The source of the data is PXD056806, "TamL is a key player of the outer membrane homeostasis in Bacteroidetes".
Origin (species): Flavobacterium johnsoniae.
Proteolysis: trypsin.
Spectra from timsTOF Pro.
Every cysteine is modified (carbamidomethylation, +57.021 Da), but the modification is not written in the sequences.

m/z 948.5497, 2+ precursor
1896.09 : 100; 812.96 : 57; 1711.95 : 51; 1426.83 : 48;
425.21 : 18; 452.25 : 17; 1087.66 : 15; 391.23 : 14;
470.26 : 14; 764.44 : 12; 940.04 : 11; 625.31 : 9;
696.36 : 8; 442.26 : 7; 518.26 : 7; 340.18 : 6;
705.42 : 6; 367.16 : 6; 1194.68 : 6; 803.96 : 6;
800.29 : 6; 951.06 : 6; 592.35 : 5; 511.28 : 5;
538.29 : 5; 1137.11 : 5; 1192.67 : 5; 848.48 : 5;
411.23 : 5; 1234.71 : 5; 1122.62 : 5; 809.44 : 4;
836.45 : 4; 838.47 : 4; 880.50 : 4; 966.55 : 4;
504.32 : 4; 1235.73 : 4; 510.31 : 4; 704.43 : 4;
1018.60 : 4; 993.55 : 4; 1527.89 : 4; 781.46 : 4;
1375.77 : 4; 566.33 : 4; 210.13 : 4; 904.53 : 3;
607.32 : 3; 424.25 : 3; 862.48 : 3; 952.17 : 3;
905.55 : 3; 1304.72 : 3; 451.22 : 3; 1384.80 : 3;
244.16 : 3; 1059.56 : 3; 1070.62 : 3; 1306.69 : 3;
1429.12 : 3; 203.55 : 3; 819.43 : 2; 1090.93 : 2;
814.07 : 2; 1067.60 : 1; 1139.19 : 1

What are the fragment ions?
391.23 y3 +FPK, 504.32 y4 +I, 704.43 y6 +LS, 1087.66 y10, 1426.83 y13 +PEI, 1527.89 y14 +T, 764.44 y14^2, 812.96 y15^2 +P, 1711.95 y16 +S, 470.26 b5, 696.36 b7 +PE, 809.44 b8 +I, 993.55 b10 +AI, 1192.67 b12 +QA, 1070.62 y10-17, 592.35 y11-17^2, 705.42 y13-17^2, 803.96 y15-18^2, 452.25 b5-18, 862.48 b9-18, 1375.77 b14-17, 940.04 p-17^2, 1896.09 p, 340.18 int PEI, 411.23 int PEIA, 538.29 int PTPEI

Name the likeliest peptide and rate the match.
  LASPTPEIAIQALSIFPK: 0.99

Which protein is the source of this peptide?
Thioesterase (BKM63_14085, A0A1J7CPR0), residues 121 to 138; the same sequence is also encoded elsewhere (other genes: 1).

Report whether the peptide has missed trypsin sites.
None were missed.